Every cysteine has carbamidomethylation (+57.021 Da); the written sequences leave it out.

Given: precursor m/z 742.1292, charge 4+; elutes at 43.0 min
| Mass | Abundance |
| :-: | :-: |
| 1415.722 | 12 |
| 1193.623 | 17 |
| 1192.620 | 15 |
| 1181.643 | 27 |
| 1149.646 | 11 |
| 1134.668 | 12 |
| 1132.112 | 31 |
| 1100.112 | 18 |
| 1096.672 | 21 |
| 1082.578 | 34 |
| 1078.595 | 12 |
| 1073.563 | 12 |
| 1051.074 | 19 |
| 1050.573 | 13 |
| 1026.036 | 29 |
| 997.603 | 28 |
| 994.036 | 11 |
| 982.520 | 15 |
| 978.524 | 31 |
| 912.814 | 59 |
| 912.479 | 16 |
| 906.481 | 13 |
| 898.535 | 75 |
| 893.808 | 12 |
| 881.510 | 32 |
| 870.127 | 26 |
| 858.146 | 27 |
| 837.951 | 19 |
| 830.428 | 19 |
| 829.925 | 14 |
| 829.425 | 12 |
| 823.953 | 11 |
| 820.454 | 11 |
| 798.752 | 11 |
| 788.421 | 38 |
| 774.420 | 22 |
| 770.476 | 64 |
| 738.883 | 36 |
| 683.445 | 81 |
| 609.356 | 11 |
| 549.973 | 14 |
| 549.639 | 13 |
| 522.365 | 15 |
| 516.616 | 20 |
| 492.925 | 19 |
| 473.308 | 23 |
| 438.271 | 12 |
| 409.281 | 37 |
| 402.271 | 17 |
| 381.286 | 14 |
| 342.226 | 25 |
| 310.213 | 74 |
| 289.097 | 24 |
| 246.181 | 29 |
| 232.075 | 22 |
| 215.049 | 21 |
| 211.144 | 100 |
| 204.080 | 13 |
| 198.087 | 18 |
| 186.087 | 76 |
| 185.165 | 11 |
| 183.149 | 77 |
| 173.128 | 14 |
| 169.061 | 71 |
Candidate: ACGATIVNRTEELTEKDVGTGAGLFEVK
Posterior probability: 0.90
Other contenders: none close
Modifications: only the fixed ones
Precursor error: +0.5 ppm
Backbone bonds with an ion: 6 of 27
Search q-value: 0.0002
Observed mass: 2964.488 Da
Fragment assignments:
246.18	y2
820.45	y8
978.52	y10
1192.62	y12
232.08	b2
289.10	b3
204.08	a2
1193.62	y12 isotope

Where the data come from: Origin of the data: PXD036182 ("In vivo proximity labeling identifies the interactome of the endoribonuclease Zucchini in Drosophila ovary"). Organism(s): Drosophila melanogaster. The sample: material: ovary; genotype: transgenic Zucchini-TurboID; treatment: bait: Zucchini-TurboID; extract: streptavidin-enriched biotinylated peptides. Cleaved with trypsin. Instrument and fragmentation method: Orbitrap Eclipse, HCD.